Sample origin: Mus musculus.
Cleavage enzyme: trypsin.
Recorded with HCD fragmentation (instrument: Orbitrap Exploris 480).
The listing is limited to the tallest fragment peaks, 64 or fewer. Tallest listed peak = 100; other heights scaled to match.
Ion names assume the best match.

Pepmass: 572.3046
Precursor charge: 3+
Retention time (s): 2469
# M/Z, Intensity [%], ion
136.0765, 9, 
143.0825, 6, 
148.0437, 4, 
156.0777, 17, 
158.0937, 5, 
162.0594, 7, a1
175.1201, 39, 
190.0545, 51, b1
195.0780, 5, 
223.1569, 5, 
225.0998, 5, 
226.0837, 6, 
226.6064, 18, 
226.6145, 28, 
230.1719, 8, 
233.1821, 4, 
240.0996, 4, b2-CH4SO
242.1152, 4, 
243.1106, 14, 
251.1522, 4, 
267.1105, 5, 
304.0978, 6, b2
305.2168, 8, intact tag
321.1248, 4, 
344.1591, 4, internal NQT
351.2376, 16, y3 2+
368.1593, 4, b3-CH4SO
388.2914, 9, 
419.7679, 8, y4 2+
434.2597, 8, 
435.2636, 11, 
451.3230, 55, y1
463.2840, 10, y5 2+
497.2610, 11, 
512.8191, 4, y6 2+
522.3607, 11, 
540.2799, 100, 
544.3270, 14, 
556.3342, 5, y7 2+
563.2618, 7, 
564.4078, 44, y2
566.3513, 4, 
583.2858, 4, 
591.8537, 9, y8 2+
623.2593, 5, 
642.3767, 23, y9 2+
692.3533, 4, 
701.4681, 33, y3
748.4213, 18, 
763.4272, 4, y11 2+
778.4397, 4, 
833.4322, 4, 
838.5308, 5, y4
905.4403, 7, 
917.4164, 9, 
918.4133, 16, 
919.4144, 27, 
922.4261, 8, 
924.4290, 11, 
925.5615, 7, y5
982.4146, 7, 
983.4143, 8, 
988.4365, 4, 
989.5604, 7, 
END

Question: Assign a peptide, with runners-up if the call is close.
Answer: (ac)-M(ox)NQTASVSHHIK(tmtpro) (0.99)

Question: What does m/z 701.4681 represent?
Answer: m/z 701.4681, ion y3, the last 3 residues (HIK), charge 1+.